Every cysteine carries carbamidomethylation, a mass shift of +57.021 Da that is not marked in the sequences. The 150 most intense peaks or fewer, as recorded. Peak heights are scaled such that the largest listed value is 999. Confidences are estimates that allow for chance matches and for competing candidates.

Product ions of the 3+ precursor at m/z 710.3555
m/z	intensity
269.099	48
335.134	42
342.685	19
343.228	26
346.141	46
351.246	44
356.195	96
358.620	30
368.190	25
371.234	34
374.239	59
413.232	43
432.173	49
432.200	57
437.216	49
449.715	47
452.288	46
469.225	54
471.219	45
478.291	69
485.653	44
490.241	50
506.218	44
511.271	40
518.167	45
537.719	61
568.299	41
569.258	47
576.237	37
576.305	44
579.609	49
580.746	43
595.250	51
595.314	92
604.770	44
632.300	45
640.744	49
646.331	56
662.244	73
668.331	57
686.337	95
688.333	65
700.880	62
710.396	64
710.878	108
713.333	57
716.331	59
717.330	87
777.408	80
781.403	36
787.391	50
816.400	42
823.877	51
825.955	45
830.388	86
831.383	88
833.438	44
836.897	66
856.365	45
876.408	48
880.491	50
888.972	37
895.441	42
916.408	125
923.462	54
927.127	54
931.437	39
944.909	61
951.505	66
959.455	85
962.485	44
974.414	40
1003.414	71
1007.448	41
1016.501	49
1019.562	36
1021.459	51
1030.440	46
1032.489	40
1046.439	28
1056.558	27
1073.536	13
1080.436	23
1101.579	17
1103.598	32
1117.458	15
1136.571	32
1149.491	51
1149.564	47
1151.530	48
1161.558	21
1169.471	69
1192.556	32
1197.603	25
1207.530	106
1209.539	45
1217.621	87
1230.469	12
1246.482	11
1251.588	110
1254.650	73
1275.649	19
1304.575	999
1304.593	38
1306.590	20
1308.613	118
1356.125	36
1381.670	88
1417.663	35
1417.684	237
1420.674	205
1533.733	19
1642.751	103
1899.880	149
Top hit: VLGSLQNLPGFSEAFHCPR (confidence 90%)
Elemental formula: C95H145N27O27S | Calculated mass: 2128.0524 Da | Intensity explained: 12% | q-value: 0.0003 | Source protein: Membrane metallo-endopeptidase-like 1 (Mmel1, Q9JLI3) | Species: Mus musculus
Peaks accounted for: 432.200 (y3) | 569.258 (y4) | 716.331 (y5) | 916.408 (y7) | 1207.530 (y10) | 1304.593 (y11) | 1417.663 (y12) | 830.388 (y14^2) | 1642.751 (y14-NH3) | 1899.880 (y17-NH3) | 452.288 (b5-H2O)

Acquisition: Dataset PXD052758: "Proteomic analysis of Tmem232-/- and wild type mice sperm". The sample under study is from Mus musculus. The sample: material: sperm from caudal epididymis; time: 8 weeks old; multiplexed genotypes: Tmem232 knockout and wild type. Digestion enzyme: trypsin. The instrument was timsTOF Pro. Where isotope peaks gave a fragment's charge, it was converted to its singly charged m/z.